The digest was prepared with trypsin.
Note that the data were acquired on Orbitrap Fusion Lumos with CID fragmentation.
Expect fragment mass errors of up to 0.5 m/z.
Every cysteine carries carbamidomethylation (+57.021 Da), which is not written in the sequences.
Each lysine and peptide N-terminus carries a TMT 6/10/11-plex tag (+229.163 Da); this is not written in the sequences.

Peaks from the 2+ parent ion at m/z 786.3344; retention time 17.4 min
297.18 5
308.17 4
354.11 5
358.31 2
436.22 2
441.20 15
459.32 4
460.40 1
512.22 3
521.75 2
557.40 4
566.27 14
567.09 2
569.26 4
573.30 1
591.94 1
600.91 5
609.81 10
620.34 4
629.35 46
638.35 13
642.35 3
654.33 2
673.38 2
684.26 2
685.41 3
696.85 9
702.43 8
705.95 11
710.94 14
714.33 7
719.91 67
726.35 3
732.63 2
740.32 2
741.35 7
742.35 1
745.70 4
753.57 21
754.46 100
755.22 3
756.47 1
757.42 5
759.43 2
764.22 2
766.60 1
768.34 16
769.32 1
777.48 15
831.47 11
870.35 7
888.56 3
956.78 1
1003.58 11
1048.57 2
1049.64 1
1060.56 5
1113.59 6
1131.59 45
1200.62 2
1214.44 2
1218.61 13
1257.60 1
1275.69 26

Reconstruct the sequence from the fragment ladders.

The neutral mass of the precursor (m/z 786.3344, 2+) is 1570.654 Da.

Start at 19.018 (water plus a proton) and follow the y series from the C-terminus:
y2 297.18: +278.16 = tentatively D + Y, or F + M, or M + M(+15.99), order unknown
y3 354.11: +56.93 = G
y4 441.20: +87.09 = S
y5 512.22: +71.02 = A
y6 569.26: +57.04 = G
y7 684.26: +115.00 = D
y8 741.35: +57.09 = G
y9 870.35: +129.00 = E
y? 1214.44: +344.09 = unidentified residues
From: last y ion; to: whole peptide (MH+); difference: 357.22 = Q with the terminal +229.16

Reading from the N-terminal end, the b series starts at a proton (1.007):
b1 358.31: +357.30 = Q with the terminal +229.16
b2 459.32: +101.01 = T
b? 702.43: +243.11 = tentatively D + Q, or E + N, or G + W, or R + S, order unknown
b? 831.47: +129.04 = E
b? 888.56: +57.09 = G
b? 1003.58: +115.02 = D
b? 1060.56: +56.98 = G
b? 1131.59: +71.03 = A
b? 1218.61: +87.02 = S
b? 1275.69: +57.08 = G
Between the last b ion and the whole peptide (MH+ - H2O): 277.96 = tentatively D + Y, or F + M, or M + M(+15.99), order unknown

That gives QT<gap 243.11>EGDGASG<gap 278.16>; these steps do not settle the rest.

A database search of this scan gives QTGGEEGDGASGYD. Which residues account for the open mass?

243.11 Da is GGE, whose residues add up to 243.086.
278.16 Da is YD, whose residues add up to 278.090.
Whole peptide: calculated 1570.659 Da, measured 1570.654.

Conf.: very high, 99%
Peak labels:
* 297.18 = y2
* 354.11 = y3
* 441.20 = y4
* 512.22 = y5
* 569.26 = y6
* 684.26 = y7
* 741.35 = y8
* 870.35 = y9
* 1214.44 = y13
* 358.31 = b1
* 459.32 = b2
* 702.43 = b5
* 831.47 = b6
* 888.56 = b7
* 1003.58 = b8
* 1060.56 = b9
* 1131.59 = b10
* 1218.61 = b11
* 1275.69 = b12
* 685.41 = b5-17
* 1200.62 = b11-18
* 1257.60 = b12-18
* 777.48 = precursor-18^2+
* 460.40 = b2 13C
* 742.35 = y8 13C